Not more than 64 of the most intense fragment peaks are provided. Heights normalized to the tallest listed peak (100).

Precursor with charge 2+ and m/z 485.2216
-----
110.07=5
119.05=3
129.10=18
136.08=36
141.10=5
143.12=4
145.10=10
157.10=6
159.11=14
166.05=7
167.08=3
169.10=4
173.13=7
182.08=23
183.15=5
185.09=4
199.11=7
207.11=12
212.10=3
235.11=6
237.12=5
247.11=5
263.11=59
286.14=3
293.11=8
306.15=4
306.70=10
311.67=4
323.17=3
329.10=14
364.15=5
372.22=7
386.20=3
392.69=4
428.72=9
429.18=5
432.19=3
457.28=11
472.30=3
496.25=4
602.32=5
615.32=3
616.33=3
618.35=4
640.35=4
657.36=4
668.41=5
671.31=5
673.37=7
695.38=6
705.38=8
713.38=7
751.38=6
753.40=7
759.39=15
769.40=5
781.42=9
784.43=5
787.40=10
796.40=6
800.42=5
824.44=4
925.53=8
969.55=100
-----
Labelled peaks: Y immonium (136.08), y_1 (166.05), y_2-CH4SO (199.11), a_2 (207.11), b_2 (235.11), y_2 (263.11), b_3 (306.15), y_3 (364.15)
Putative peptide: YAAQATTPM(ox), probability 98%
Modifications: oxidation on M9 | Error: +1.4 ppm | Matched intensity: 23% | Bonds covered: 5 of 8 | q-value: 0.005 | Organism: Homo sapiens | Neutral mass: 968.429 Da

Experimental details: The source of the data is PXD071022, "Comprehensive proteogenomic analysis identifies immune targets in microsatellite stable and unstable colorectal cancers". Material from Homo sapiens was analysed. The sample: material: primary tumor tissue (colon); clinical group: colorectal adenocarcinoma; extract: HLA class I peptides (W6/32 immunoprecipitation). A protease was not used on the sample before the peptides were measured. The instrument in this experiment was Orbitrap Ascend.